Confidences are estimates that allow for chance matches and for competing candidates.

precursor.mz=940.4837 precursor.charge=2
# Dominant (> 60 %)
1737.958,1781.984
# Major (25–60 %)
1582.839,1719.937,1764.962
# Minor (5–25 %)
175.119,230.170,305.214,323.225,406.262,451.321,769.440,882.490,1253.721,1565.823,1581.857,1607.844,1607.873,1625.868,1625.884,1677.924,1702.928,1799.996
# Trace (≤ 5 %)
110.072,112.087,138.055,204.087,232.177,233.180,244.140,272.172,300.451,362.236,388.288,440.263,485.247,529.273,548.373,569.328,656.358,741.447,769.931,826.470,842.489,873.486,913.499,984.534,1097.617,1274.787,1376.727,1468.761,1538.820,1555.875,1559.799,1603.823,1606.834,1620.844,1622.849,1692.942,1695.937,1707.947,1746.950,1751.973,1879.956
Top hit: [+304.2071]-TYSLGSALRPSTS[+79.9663]R (85%)
Formula: C71[13C]7H132N21[15N]2O28P | Precursor error: +0.2 ppm | Intensity explained: 14% | Backbone bonds with an ion: 11 of 13 | Protein's organism: Homo sapiens
Interpreted peaks:
* 112.087 = imm(R-17)
* 175.119 = y1
* 244.140 = y2-98
* 305.214 = intact tag
* 406.262 = b1
* 529.273 = y5-98
* 569.328 = b2
* 656.358 = b3
* 741.447 = a4
* 769.440 = b4
* 769.931 = b12^2
* 826.470 = b5
* 913.499 = b6
* 984.534 = b7
* 1097.617 = b8
* 1253.721 = b9
* 1376.727 = y13-98
* 1607.873 = b13-98
* 1879.956 = precursor

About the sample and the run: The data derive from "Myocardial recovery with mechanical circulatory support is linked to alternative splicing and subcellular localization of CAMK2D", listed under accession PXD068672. Sample origin: Homo sapiens. Experimental condition: material: left ventricular myocardium. Digest: trypsin. MS instrument: Q Exactive HF-X. Fragment m/z values are singly charged equivalents where a charge could be assigned, and as recorded otherwise.